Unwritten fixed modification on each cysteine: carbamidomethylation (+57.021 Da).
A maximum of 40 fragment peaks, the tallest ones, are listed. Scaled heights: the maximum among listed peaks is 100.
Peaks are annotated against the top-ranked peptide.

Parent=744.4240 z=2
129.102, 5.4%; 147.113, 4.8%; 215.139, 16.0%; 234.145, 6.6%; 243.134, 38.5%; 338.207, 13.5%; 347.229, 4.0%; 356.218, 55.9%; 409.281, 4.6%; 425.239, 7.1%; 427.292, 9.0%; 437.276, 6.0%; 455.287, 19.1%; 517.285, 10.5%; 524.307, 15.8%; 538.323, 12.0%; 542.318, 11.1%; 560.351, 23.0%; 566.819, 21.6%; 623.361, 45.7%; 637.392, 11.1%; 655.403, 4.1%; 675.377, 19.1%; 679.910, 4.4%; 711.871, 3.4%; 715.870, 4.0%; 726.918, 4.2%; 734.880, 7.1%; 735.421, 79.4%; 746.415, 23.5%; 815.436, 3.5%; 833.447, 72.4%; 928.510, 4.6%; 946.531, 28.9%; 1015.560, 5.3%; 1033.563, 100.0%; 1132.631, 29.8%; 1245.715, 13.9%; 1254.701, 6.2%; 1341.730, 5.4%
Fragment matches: y1 +K at 147.113; y2 +S at 234.145; y3 +I at 347.229; y5 +GR at 560.351; y6 +D at 675.377; y7 +A at 746.415; y8 +S at 833.447; y9 +I at 946.531; y10 +S at 1033.563; y10++ at 517.285; y11 +V at 1132.631; y11++ at 566.819; y12 +L at 1245.715; y12++ at 623.361; b2 +EI at 243.134; b3 +L at 356.218; b4 +V at 455.287; b5 +S at 542.318; b6 +I at 655.403; b12 at 1254.701; b13 +S at 1341.730; y1-H2O at 129.102; y8-H2O at 815.436; y10-H2O at 1015.560; b3-H2O at 338.207; b4-H2O at 437.276; b5-H2O at 524.307; b6-H2O at 637.392; a2 at 215.139; a4 at 427.292; precursor-H2O++ at 735.421
Proposed peptide: EILVSISADGRISK (confident, 99%)
Modified residues: none
Calculated mass: 1486.8355 Da
Precursor error: -1.4 ppm
Explained intensity: 93%
Order not fixed by the main ion series: E1-I2, G10-R11

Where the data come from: The sample: run type: standard. Fragmentation: HCD. These are synthetic peptides, not a digest.